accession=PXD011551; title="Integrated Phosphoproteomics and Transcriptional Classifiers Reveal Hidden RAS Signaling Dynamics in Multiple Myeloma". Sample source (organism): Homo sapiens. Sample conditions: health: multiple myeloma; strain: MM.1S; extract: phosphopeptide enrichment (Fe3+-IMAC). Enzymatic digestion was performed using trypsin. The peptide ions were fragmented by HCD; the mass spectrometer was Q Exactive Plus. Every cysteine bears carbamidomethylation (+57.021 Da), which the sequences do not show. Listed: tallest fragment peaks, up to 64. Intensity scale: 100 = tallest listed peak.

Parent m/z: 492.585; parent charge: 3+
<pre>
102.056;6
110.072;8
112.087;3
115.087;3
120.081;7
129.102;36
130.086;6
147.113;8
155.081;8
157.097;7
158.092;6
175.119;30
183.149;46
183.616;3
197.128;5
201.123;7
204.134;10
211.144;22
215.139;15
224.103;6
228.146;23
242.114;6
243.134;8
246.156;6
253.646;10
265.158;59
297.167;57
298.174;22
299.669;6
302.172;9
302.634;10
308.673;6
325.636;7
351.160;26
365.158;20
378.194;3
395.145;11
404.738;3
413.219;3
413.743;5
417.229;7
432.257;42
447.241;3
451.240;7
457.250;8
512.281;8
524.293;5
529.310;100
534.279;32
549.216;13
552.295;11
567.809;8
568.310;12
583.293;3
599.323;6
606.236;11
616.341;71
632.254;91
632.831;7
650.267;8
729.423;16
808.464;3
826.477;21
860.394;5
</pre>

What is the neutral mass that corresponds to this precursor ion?
1474.733 Da [(m/z − 1.00728) × 3].

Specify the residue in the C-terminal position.
Arginine, R.

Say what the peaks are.
* 175.119 = y1
* 432.257 = y4
* 529.310 = y5
* 265.158 = y5(2+)
* 616.341 = y6
* 308.673 = y6(2+)
* 729.423 = y7
* 826.477 = y8
* 413.743 = y8(2+)
* 228.146 = b2
* 395.145 = b3
* 549.216 = b5
* 650.267 = b6
* 325.636 = b6(2+)
* 860.394 = b8
* 158.092 = y1-NH3
* 512.281 = y5-NH3
* 299.669 = y6-H2O(2+)
* 808.464 = y8-H2O
* 404.738 = y8-H2O(2+)
* 297.167 = b3-H3PO4
* 451.240 = b5-H3PO4
* 552.295 = b6-H3PO4
* 632.254 = b6-H2O
* 365.158 = b7-H2O(2+)
* 155.081 = internal PG
* 183.149 = internal PL-CO
* 201.123 = internal LS
* 211.144 = internal PL
* 224.103 = internal SPG-H2O
* 242.114 = internal SPG
* 298.174 = internal PLS
* 112.087 = immonium R-NH3

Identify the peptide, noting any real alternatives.
#1 RAS(+79.97)PGTPLSPGSLR | 0.99